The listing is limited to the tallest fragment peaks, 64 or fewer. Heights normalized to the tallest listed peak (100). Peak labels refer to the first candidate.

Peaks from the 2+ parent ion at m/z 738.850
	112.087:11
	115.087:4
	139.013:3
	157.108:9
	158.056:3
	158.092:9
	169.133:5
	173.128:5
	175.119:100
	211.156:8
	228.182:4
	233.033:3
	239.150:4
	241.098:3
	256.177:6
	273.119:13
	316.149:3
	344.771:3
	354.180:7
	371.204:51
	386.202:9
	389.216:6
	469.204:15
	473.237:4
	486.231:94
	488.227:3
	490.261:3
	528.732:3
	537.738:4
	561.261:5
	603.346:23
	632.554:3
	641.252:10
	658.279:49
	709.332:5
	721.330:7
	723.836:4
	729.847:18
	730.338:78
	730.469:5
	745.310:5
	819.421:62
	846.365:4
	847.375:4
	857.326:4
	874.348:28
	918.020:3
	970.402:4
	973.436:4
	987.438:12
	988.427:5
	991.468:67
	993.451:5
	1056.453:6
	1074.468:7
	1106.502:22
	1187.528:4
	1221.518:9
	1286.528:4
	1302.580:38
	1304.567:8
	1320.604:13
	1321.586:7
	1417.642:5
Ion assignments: 175.119: y1 +R, 490.261: y4 +SLD, 603.346: y5 +I, 819.421: y7 +SE, 991.468: y9 +GD, 1106.502: y10 +D, 1221.518: y11 +D, 256.177: b2 +RV, 371.204: b3 +D, 486.231: b4 +D, 658.279: b6 +GD, 745.310: b7 +S, 874.348: b8 +E, 987.438: b9 +I, 1074.468: b10 +S, 537.738: b10^2, 1302.580: b12 +LD, 157.108: y1-H2O, 158.092: y1-NH3, 273.119: y2-NH3, 386.202: y3-NH3, 473.237: y4-NH3, 239.150: b2-NH3, 354.180: b3-NH3, 469.204: b4-NH3, 641.252: b6-NH3, 857.326: b8-NH3, 970.402: b9-NH3, 1056.453: b10-H2O, 528.732: b10-H2O^2, 228.182: a2, 729.847: prec-H2O^2, 730.338: prec-NH3^2, 316.149: internal-SLD, 112.087: R-NH3 immonium
Candidate peptides: {"RVDDGDSEISLDR": "99%"}
Calculated mass: 1475.6852 Da
Explained intensity: 85%
Backbone bonds with an ion: 9 of 12
Neutral mass: 1475.685 Da
Residues whose order the peaks leave open: R1-V2, G5-D6, L11-D12

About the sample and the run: Apoplastic fluid or o-chlorophenol-extracted culture medium proteins (or gel pieces) reduced with TCEP, alkylated, Lys-C/trypsin digested, C18 desalted; flagellin digests extracted without trypsin. Nano-LC C18, Q Exactive DDA, HCD top10. Conditions of this sample: organism: Arabidopsis thaliana; strain: Columbia; material: native 2D gel piece of submerged culture medium; genotype: wild type; medium: B5 liquid medium with 1% sucrose; extract: in-gel Lys-C/trypsin digest. The peptides come from proteins digested with trypsin. Spectra from Q Exactive, fragmentation method HCD.